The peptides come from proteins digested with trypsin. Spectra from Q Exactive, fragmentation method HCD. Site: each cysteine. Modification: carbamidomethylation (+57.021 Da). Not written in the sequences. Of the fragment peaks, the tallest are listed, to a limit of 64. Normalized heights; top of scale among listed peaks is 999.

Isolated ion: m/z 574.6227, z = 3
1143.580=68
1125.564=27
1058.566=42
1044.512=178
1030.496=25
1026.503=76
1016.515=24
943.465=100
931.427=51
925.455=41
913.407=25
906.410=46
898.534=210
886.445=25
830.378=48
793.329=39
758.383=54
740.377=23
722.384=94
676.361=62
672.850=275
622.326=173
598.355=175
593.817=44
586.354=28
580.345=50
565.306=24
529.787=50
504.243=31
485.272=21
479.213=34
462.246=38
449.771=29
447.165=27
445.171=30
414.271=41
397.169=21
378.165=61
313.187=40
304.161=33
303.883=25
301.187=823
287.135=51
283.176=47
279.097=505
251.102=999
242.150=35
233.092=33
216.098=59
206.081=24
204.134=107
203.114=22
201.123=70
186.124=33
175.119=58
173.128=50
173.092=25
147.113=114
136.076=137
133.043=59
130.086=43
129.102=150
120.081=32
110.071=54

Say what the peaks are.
{"251.102": "a2", "301.187": "y3", "279.097": "b2", "672.850": "y14^2", "898.534": "y9", "598.355": "PSKATI internal", "622.326": "y13^2", "129.102": "y1-H2O", "136.076": "imm Y", "147.113": "y1", "204.134": "y2", "722.384": "y15^2", "201.123": "VT internal", "378.165": "b3", "133.043": "imm C(cam)", "216.098": "TGG internal", "287.135": "TGGA internal", "173.128": "VT-CO internal", "529.787": "y10^2", "283.176": "y3-H2O", "593.817": "y12^2", "130.086": "y1-NH3", "1058.566": "y10", "414.271": "y4", "313.187": "PSK internal", "479.213": "b4", "186.124": "y2-H2O", "449.771": "y9^2", "586.354": "y6", "173.092": "AT internal", "565.306": "y11^2", "485.272": "PSKAT internal"}

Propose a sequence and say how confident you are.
{"DYVTGGACPSKATIPGK": 0.99}

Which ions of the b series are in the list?
b2, b3 and b4.

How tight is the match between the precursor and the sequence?
m/z calculated: 574.6224. Resulting error: +0.5 ppm.

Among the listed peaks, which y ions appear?
y1, y2, y3, y4, y6, y9, y10, y11, y12, y13, y14 and y15.